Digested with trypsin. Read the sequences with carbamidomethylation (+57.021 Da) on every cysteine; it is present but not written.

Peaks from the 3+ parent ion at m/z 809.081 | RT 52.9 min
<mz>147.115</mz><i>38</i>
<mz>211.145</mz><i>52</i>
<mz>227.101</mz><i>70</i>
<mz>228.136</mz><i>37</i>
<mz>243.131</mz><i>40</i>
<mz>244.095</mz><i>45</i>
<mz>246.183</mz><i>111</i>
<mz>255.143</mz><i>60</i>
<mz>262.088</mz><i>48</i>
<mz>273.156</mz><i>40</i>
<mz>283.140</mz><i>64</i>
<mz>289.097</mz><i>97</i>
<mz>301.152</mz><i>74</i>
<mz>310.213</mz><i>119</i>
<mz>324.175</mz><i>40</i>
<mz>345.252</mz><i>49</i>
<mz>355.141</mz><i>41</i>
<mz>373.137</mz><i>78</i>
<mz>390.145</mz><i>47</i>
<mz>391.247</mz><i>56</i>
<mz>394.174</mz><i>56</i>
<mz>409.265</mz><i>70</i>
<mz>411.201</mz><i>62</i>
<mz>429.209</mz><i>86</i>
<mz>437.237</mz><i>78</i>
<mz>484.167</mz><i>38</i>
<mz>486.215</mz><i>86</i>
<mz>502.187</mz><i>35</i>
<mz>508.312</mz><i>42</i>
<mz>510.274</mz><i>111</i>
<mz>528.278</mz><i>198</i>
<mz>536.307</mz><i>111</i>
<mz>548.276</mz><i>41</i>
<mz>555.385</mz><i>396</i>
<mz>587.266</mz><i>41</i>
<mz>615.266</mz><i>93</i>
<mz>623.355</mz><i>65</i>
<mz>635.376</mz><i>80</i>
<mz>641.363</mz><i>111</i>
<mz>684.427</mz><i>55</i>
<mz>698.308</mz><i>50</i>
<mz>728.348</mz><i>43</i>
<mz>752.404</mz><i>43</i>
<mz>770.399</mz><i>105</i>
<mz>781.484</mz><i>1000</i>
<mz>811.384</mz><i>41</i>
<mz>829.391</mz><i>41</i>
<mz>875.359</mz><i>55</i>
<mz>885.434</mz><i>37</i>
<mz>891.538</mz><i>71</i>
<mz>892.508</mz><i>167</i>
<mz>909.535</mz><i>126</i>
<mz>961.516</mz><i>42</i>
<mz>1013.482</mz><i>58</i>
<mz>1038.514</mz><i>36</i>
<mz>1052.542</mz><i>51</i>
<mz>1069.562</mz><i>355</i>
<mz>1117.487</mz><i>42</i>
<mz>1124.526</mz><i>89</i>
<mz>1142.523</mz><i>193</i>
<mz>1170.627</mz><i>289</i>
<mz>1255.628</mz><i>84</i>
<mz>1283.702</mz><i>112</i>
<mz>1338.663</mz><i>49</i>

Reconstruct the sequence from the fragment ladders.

The precursor at m/z 809.081, charge 3+, has a neutral mass of 2424.221 Da.

Take water plus a proton (19.018) as the start and read the y series from the C-terminus:
y1 147.115: +128.097 = K
y2 246.183: +99.068 = V
y3 345.252: +99.069 = V
y5 555.385: +210.133 = a gap that could be L/I + P
y6 684.427: +129.042 = E
y7 781.484: +97.057 = P
y8 909.535: +128.051 = Q
y9 1069.562: +160.027 = C(+57.02)
y10 1170.627: +101.065 = T
y11 1283.702: +113.075 = L/I
MH+ exceeds the last y ion by 1141.53, corresponding to a stretch of undetermined residues

Start at 1.007 (a proton) and follow the b series from the N-terminus:
b 301.152: +300.145 = a stretch of undetermined residues
b 429.209: +128.057 = Q
b 528.278: +99.069 = V
b 641.363: +113.085 = L/I
b 770.399: +129.036 = E
b 885.434: +115.035 = D
b 1013.482: +128.048 = Q
b 1142.523: +129.041 = E

These steps get as far as (300.145 Da)QVLEDQELTCQPE(210.133 Da)VVK, leaving the gaps open. Read L as L or I.

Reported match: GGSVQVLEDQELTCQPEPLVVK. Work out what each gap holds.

The gap of 300.145 is GGSV, calculated 300.143.
The gap of 210.133 is PL, calculated 210.137.
Calculated mass 2424.221 Da; observed 2424.221 Da.

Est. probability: 99%
Peak labels:
mz,ion
147.12,y1+
211.15,internal-PL
227.10,internal-PE
228.14,internal-VQ
244.10,internal-DQ
246.18,y2+
262.09,internal-TC
273.16,a4+
283.14,b4-H2O+
289.10,internal-CQ
301.15,b4+
310.21,internal-PLV
345.25,y3+
373.14,internal-EDQ
390.15,internal-TCQ
391.25,y7++
411.20,b5-H2O+
429.21,b5+
437.24,internal-PEPL
510.27,b6-H2O+
528.28,b6+
536.31,internal-PEPLV
555.39,y5+
623.36,b7-H2O+
635.38,internal-PEPLVV
641.36,b7+
684.43,y6+
752.40,b8-H2O+
770.40,b8+
781.48,y7+
885.43,b9+
891.54,y8-H2O+
892.51,y8-NH3+
909.54,y8+
1013.48,b10+
1052.54,y9-NH3+
1069.56,y9+
1124.53,b11-H2O+
1142.52,b11+
1170.63,y10+
1255.63,b12+
1283.70,y11+
1338.66,b13-H2O+